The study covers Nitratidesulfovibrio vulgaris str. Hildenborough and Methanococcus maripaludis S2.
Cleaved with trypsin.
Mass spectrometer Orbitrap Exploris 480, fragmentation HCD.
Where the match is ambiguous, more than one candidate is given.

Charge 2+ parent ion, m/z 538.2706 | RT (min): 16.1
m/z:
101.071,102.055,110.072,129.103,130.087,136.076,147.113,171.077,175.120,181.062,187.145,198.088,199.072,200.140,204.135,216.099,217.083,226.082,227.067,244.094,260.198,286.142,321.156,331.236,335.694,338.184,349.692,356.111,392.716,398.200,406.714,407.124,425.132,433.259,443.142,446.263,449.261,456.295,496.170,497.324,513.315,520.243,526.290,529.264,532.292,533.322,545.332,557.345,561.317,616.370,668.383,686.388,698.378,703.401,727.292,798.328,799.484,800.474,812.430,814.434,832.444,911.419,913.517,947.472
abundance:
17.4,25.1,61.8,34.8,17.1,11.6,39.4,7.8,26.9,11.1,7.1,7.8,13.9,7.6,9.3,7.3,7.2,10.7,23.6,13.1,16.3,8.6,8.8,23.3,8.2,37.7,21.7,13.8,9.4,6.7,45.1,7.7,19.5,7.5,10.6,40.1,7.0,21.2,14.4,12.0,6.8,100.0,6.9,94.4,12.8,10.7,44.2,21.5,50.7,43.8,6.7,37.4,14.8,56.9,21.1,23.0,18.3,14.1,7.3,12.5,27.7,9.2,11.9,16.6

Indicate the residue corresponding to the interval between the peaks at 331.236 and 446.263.
The gap comes to 115.027. The residue that fits is aspartate (D), residue mass 115.027.

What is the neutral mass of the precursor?
With 1.00728 as the proton mass, (m/z − 1.00728) × 2 = 1074.527 Da.

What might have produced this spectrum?
  QDESAVDALK (prob. 99%)

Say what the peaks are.
101.071 [a1], 102.055 [immonium E], 129.103 [y1-H2O], 130.087 [y1-NH3], 147.113 [y1], 199.072 [internal ES-H2O], 216.099 [a2], 217.083 [internal ES], 226.082 [b2-H2O], 227.067 [b2-NH3], 244.094 [b2], 260.198 [y2], 286.142 [internal AVD], 331.236 [y3], 356.111 [b3-NH3], 443.142 [b4-NH3], 446.263 [y4], 529.264 [p-H2O²⁺], 545.332 [y5], 616.370 [y6], 703.401 [y7], 727.292 [b7-H2O], 798.328 [b8-H2O], 814.434 [y8-H2O], 832.444 [y8], 911.419 [b9-H2O], 947.472 [y9]
Apparently also in the isolation window: RYLQHNIETPLAR (3+), giving 175.120 [y1], 433.259 [b3], 456.295 [y4], 557.345 [y5], 561.317 [b4], 686.388 [y6], 698.378 [b5], 913.517 [y8]